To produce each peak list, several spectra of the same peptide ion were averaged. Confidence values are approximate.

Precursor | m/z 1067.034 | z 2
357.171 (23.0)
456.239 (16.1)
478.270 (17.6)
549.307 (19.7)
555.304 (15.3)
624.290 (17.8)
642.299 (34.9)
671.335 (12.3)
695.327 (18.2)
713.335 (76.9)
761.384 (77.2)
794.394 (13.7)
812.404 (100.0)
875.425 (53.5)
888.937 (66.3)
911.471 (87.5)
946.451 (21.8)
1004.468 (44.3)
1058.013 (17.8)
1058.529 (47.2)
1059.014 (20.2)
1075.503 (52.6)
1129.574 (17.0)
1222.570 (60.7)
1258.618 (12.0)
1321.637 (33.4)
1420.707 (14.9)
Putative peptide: AAVDPSTAVVFAENPDAGFVR, probability 0.99
Elemental formula: C95H145N25O31; Order not shown by the fragments: A1-V3, P5-T7, P15-D16, G18-R21
Fragment annotation:
- y4, 478.270
- y5, 549.307
- y7, 761.384
- y8, 875.425
- y9, 1004.468
- y10, 1075.503
- y11, 1222.570
- y12, 1321.637
- y13, 1420.707
- y17^2, 888.937
- y18^2, 946.451
- b4, 357.171
- b7, 642.299
- b8, 713.335
- b9, 812.404
- b10, 911.471
- b11, 1058.529
- b12, 1129.574
- b13, 1258.618
- b7-H2O, 624.290
- b8-H2O, 695.327
- b9-H2O, 794.394
- precursor-H2O^2, 1058.013
- int(PSTAV), 456.239
- int(PSTAVV), 555.304

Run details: The origin of the sample is Zea mays. Fragmentation type: CID.